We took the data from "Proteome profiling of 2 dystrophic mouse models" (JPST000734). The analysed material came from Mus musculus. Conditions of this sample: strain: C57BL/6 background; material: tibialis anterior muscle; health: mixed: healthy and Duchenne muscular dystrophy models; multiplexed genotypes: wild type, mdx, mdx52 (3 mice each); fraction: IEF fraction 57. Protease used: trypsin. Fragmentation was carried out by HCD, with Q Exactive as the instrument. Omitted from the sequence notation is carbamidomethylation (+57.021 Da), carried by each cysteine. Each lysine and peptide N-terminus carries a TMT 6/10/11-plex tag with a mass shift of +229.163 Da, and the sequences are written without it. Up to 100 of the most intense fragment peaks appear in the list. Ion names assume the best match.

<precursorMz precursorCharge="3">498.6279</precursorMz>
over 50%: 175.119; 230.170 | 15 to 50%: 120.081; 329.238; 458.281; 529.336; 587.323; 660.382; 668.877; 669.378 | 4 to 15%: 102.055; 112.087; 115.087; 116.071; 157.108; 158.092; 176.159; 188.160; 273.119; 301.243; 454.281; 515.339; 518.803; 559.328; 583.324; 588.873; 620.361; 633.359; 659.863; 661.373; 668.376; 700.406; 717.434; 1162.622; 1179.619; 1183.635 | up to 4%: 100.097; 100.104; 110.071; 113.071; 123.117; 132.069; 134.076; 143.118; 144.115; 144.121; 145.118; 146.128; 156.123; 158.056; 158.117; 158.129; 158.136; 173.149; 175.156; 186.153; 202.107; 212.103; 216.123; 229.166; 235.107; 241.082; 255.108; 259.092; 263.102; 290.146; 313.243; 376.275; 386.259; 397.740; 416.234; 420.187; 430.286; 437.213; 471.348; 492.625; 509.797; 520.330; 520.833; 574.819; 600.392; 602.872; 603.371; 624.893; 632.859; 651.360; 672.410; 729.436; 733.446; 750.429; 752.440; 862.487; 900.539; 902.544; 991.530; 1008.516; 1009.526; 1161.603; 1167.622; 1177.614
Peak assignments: 175.119 [y1 +R], 290.146 [y2 +D], 437.213 [y3 +F], 397.740 [y4 2+ +K], 454.281 [y5 2+ +L], 518.803 [y6 2+ +E], 583.324 [y7 2+ +E], 329.238 [b1 +V], 458.281 [b2 +E], 587.323 [b3 +E], 700.406 [b4 +L], 529.336 [b5 2+ +K], 602.872 [b6 2+ +F], 660.382 [b7 2+ +D], 157.108 [y1-H2O], 158.092 [y1-NH3], 273.119 [y2-NH3], 420.187 [y3-NH3], 509.797 [y6-H2O 2+], 520.330 [b5-H2O 2+], 301.243 [a1], 430.286 [a2], 559.328 [a3], 672.410 [a4], 492.625 [parent-H2O 3+], 235.107 [internal FD-CO], 241.082 [internal EE-H2O], 259.092 [internal EE], 263.102 [internal FD], 471.348 [internal LK], 600.392 [internal ELK], 620.361 [internal KFD], 729.436 [internal EELK], 733.446 [internal LKFD], 102.055 [imm(E)], 112.087 [imm(R-NH3)], 120.081 [imm(F)], 230.170 [whole tag], 520.833 [b5-H2O 2+ iso1], 603.371 [b6 2+ iso1]
Peptide: VEELKFDR
Match probability: 99%
Modified residues: only the fixed ones; Elemental formula: C62[13C]8H114N14[15N]2O19; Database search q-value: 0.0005; Source protein: Protein HTATIP2 (Htatip2, Q9Z2G9); Residues: 154-161; Taxon: Mus musculus; Observed mass: 1492.862 Da; Stretches of unproven order: none